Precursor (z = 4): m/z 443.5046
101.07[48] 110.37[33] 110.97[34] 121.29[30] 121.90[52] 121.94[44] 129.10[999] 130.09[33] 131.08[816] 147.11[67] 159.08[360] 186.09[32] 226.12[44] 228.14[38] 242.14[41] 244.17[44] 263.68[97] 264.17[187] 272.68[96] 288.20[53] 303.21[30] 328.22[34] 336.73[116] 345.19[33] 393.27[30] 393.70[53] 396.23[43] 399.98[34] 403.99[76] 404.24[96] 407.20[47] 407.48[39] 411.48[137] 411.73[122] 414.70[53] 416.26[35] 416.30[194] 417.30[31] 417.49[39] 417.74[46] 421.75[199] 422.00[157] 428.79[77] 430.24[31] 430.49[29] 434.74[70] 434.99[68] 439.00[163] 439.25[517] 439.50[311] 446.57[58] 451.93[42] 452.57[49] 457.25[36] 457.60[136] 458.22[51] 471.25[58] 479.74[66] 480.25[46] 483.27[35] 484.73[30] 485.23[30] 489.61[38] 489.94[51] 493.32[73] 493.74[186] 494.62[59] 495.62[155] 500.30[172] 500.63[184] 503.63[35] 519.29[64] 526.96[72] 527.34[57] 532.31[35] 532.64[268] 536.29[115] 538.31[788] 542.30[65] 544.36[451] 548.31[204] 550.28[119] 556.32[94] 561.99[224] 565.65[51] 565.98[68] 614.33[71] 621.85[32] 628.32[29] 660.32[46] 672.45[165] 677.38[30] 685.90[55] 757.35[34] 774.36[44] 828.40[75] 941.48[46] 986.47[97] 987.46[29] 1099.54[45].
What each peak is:
101.07  Imm-Q
129.10  y1-H2O
130.09  y1-NH3
131.08  a2
147.11  y1
159.08  b2
186.09  int(AN)
264.17  y4-NH3++
272.68  y4++
303.21  y2
328.22  y5-NH3++
336.73  y5++
393.27  y6++
393.70  b7++
403.99  y13++++
404.24  y13++++ M+1
421.75  y14++++
422.00  y14++++ M+1
428.79  y7++
439.00  parent-H2O++++
439.25  parent-NH3++++
439.50  parent-NH3++++ M+1
452.57  b12+++
457.60  y11+++
458.22  b8++
484.73  b9-H2O++
485.23  b9-NH3++
493.32  y8++
493.74  b9++
500.30  y12+++
500.63  y12+++ M+1
538.31  y13+++
542.30  b14+++
544.36  y4
550.28  b10++
561.99  y14+++
614.33  b11++
672.45  y5
677.38  y11-NH3++
685.90  y11++
986.47  b9
1099.54  b10
Assignment: SANKNRDEAIKQLRK (very high, 99%)
Formula: C73H131N27O24; Calculated mass: 1769.9860 Da; Mass error: +1.8 ppm; Explained intensity: 68%; Cleavages seen: 12 of 14; Source protein: Myosin-9 (MYH9, P35579); Organism: Homo sapiens; Precursor neutral mass: 1769.989 Da; Order not shown by the fragments: N5-D7

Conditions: organism=Homo sapiens. Sample conditions: strain: HUVEC; material: endothelial cell lysate immunoprecipitate; treatment: VEGF; time: 60 min; method: nanoLC-MS/MS Q Exactive, label-free DDA. Tandem mass spectra were obtained by HCD.